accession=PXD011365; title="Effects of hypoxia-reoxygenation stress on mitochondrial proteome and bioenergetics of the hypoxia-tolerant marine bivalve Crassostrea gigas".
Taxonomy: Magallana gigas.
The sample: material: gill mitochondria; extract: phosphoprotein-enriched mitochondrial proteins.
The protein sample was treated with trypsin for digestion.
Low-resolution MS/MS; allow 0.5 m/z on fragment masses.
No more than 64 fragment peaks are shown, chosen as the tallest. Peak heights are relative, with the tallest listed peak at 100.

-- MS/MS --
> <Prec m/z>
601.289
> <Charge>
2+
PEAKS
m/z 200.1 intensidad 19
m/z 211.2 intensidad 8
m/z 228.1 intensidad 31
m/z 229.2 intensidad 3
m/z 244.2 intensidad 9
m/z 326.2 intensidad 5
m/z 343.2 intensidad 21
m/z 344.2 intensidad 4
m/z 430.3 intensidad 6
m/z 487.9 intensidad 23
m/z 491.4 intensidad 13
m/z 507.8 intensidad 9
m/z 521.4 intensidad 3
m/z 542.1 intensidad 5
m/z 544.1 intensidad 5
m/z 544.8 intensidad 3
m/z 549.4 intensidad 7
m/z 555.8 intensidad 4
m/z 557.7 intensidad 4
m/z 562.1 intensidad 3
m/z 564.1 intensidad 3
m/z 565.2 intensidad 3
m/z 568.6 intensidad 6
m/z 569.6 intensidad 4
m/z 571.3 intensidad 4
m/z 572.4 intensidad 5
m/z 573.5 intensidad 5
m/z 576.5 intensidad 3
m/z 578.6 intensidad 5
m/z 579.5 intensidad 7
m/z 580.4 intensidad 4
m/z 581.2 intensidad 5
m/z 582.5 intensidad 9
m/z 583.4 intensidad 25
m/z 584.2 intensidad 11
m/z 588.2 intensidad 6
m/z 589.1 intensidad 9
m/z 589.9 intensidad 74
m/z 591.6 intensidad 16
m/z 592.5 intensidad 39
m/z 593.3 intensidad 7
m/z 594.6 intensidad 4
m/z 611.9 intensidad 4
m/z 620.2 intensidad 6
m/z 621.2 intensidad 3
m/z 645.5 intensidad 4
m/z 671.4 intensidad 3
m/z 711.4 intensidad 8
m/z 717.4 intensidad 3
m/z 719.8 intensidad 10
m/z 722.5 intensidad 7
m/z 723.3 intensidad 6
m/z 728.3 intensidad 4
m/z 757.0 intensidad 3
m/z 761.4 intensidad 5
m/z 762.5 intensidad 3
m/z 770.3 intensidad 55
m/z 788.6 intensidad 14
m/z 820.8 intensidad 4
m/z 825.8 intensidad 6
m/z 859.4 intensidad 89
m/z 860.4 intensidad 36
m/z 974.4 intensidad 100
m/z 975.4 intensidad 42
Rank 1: NIDPGDVSEQK [confident, 99%]
Formula: C49H80N14O21
Matched intensity: 51%
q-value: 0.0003
Interpreted peaks:
491.4	y_4
859.4	y_8
974.4	y_9
487.9	y_9(2+)
228.1	b_2
343.2	b_3
711.4	b_7
572.4	y_5-H2O
211.2	b_2-NH3
326.2	b_3-NH3
200.1	a_2
592.5	p-H2O(2+)
860.4	y_8 iso1
975.4	y_9 iso1